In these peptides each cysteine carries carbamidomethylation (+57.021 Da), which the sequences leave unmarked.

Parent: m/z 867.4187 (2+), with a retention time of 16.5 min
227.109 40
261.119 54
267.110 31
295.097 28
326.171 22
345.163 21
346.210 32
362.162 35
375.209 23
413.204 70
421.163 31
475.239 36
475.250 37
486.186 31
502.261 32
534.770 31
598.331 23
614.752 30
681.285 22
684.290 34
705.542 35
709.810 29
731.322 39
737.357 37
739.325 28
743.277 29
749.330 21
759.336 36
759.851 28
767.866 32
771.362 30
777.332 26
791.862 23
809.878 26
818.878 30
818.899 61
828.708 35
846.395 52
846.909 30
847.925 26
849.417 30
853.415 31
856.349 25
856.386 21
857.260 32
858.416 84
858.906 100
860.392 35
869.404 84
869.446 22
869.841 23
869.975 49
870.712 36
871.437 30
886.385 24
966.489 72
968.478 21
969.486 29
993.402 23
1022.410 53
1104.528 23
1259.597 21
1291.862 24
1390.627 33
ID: PYLQEHSIQYEQAK [99%]
Modified residues: none; Monoisotopic mass: 1732.8420 Da; Bonds covered: 7 of 13; Order not fixed by the main ion series: L3-Q4, E5-H6, S7-I8, Q9-Y10, Q12-K14
Marked peaks: 858.906 = precursor-NH3++; 858.416 = precursor-H2O++; 966.489 = y8; 818.899 = y13++; 261.119 = b2; 475.250 = y4; 737.357 = y12++; 475.239 = y8-NH3++; 346.210 = y3; 502.261 = b4; 809.878 = y13-H2O++; 749.330 = y6-NH3; 968.478 = b8; 1259.597 = b10

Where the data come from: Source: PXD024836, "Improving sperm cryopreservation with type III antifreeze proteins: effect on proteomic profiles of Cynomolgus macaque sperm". Digestion protease: trypsin. Which instrument? timsTOF Pro.